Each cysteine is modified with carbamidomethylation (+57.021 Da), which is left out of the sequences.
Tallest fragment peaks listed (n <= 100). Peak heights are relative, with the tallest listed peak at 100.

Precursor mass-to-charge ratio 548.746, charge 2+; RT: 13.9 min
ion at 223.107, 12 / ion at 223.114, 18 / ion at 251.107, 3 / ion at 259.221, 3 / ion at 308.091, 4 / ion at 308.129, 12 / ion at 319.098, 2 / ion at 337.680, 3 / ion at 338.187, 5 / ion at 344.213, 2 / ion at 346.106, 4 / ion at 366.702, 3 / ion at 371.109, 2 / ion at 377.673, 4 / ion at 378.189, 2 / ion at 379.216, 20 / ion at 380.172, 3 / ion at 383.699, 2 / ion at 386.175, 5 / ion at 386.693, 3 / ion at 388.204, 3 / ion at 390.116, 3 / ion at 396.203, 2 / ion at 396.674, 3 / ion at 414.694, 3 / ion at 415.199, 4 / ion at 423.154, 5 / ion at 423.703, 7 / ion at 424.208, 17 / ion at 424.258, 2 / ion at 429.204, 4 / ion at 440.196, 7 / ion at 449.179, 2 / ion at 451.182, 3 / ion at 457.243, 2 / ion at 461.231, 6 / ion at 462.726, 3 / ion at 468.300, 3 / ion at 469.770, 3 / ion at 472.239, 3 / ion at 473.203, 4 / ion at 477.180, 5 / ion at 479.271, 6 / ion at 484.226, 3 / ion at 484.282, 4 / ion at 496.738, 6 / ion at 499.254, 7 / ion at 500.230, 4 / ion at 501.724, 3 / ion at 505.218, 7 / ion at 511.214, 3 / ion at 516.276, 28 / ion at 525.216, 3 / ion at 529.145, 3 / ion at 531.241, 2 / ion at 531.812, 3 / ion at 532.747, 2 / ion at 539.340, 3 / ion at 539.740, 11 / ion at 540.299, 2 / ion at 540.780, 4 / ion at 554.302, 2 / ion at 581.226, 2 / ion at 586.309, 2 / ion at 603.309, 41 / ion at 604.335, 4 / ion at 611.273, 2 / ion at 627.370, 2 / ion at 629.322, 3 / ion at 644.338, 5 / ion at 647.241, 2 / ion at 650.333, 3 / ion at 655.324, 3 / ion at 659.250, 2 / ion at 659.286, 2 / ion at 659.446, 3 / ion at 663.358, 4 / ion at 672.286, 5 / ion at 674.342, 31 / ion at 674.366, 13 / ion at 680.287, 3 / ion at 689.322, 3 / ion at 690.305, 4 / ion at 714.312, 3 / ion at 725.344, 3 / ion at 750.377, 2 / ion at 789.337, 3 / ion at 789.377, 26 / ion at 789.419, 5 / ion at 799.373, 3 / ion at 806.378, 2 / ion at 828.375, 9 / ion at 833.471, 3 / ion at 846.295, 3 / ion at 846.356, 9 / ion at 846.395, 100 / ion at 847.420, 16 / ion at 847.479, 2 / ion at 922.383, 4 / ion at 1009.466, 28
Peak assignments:
  379.216 y(3)+
  516.276 y(4)+
  603.309 y(5)+
  674.342 y(6)+
  337.680 y(6)++
  789.377 y(7)+
  846.395 y(8)+
  423.703 y(8)++
  1009.466 y(9)+
  251.107 b(2)+
  308.129 b(3)+
  423.154 b(4)+
  581.226 b(6)+
  922.383 b(9)+
  499.254 y(4)-NH3+
  828.375 y(8)-H2O+
  414.694 y(8)-H2O++
  223.107 a(2)+
  539.740 parent-H2O++
Likeliest peptide: SYGDASHGFR
Confidence in the match: 99%
Alternative assignments: nothing close
PTMs: none; Formula: C47H65N15O16; Calculated monoisotopic mass: 1095.4734 Da; Share of listed intensity explained: 52%; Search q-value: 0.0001; Neutral mass: 1095.477 Da; Stretches of unproven order: G8-F9

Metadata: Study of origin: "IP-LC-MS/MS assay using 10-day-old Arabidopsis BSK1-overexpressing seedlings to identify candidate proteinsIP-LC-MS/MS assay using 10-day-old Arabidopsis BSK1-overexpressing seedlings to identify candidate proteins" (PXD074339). Sample species: Arabidopsis thaliana. Sample details: material: seedlings; time: 10 days; extract: anti-GFP immunoprecipitation. Enzymatic digestion was performed using trypsin. Tandem mass spectra were obtained on timsTOF Pro by means of CID fragmentation.